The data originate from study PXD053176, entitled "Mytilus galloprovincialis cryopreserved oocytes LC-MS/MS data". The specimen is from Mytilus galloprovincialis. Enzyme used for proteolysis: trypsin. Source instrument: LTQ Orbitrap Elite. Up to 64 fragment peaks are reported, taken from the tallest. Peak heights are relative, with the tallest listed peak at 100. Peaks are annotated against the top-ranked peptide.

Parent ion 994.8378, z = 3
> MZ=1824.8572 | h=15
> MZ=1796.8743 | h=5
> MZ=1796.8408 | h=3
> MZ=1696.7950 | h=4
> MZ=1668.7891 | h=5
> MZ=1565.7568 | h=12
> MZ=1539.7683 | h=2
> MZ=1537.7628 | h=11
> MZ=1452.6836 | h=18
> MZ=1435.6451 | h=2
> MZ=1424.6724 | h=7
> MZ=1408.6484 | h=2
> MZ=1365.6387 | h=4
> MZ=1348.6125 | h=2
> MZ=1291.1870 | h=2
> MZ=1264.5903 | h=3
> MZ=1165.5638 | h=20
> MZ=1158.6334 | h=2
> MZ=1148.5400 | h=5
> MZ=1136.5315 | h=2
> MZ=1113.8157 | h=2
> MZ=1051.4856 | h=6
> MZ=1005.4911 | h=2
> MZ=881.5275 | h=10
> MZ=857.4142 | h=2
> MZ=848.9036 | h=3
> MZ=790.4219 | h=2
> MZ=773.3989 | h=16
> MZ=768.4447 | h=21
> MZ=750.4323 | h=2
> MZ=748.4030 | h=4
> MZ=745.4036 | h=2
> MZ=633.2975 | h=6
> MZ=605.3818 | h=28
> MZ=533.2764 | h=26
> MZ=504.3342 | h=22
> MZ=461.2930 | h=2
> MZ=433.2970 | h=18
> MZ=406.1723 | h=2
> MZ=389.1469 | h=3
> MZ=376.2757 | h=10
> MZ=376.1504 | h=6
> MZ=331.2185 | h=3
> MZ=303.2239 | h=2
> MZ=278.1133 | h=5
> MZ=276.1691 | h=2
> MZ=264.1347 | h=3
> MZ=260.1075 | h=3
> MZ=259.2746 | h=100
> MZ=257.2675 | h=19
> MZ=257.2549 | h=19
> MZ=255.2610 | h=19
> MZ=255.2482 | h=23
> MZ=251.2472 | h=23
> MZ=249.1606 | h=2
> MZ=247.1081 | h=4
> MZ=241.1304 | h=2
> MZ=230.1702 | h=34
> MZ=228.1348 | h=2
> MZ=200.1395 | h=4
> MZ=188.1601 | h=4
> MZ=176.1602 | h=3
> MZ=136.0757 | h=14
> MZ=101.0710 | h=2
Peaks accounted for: y1 = 376.2757, y2 = 433.2970, y3 = 504.3342, y4 = 605.3818, y5 = 768.4447, y6 = 881.5275, y8 = 1158.6334, b1 = 331.2185, b3 = 533.2764, b5 = 790.4219, b8 = 1165.5638, b10 = 1365.6387, b11 = 1452.6836, b12 = 1565.7568, b13 = 1696.7950, b13^2 = 848.9036, b14 = 1824.8572, b16^2 = 1051.4856, y5-18 = 750.4323, b5-17 = 773.3989, b8-17 = 1148.5400, b10-17 = 1348.6125, b11-17 = 1435.6451, a1 = 303.2239, a12 = 1537.7628, a14 = 1796.8743, internal-NL-28 = 200.1395, internal-NL = 228.1348, internal-MQ = 260.1075, internal-YN = 278.1133, internal-PYD = 376.1504, internal-QYN = 406.1723, imm Q = 101.0710, imm Y = 136.0757, whole tag = 230.1702
Leading candidate: [TMT6plex]-TSDTRPYDAESIMQYNLYTAGK[TMT6plex] - 0.99
Mods: a TMT 6/10/11-plex tag on the N-terminus and a TMT 6/10/11-plex tag on K22
Elemental formula: C125[13C]8H206N30[15N]2O43S
Backbone bonds with an ion: 15 of 21
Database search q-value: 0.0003
From protein: Metalloendopeptidase (MGAL_10B008861, A0A8B6E1G7)
Species: Mytilus galloprovincialis